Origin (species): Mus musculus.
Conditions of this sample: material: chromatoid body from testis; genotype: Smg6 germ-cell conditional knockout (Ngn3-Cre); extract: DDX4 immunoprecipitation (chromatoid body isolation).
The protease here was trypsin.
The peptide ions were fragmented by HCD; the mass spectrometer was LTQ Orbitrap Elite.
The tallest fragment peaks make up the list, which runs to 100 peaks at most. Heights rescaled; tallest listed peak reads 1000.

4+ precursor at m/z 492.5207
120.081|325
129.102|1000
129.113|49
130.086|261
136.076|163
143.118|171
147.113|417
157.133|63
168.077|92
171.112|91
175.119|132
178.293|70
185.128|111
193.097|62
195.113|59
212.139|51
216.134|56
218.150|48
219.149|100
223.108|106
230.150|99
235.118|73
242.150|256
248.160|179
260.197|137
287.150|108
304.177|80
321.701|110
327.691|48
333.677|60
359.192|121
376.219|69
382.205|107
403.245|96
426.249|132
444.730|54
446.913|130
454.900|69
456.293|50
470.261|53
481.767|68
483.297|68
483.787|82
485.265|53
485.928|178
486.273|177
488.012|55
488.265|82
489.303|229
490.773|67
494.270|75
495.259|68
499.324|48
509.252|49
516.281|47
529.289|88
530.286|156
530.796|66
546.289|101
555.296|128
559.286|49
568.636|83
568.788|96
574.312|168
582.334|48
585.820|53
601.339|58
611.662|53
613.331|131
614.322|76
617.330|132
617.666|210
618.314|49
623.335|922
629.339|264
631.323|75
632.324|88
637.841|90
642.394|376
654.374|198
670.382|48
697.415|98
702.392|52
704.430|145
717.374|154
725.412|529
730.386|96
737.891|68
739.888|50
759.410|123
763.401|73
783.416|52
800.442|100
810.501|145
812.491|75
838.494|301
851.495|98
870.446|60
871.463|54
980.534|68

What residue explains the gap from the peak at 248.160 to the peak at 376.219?
The gap equals 128.059 and corresponds to glutamine (Q), which has a residue mass of 128.059.

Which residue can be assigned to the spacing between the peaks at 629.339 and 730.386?
Here the gap is 101.047, a match for threonine (T) with its residue mass of 101.048.

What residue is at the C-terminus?
K = lysine.

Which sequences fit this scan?
- VFRPETKEEFSKLQTK (near certain)

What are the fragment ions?
- 120.081: imm. F
- 129.102: y1-H2O
- 129.113: imm. R
- 130.086: y1-NH3
- 147.113: y1
- 219.149: a2
- 230.150: y2-H2O
- 248.160: y2
- 359.192: y3-NH3
- 376.219: y3
- 403.245: b3
- 426.249: y7++
- 446.913: y11+++
- 481.767: y8-H2O++
- 485.265: b8-H2O++
- 488.012: precursor-H2O++++
- 488.265: precursor-NH3++++
- 489.303: y4
- 490.773: y8++
- 494.270: b8++
- 546.289: y9-H2O++
- 555.296: y9++
- 574.312: y14+++
- 623.335: y15+++
- 629.339: b5
- 632.324: b10++
- 702.392: a6
- 704.430: y6
- 730.386: b6
- 739.888: b12++
- 851.495: y7
- 980.534: y8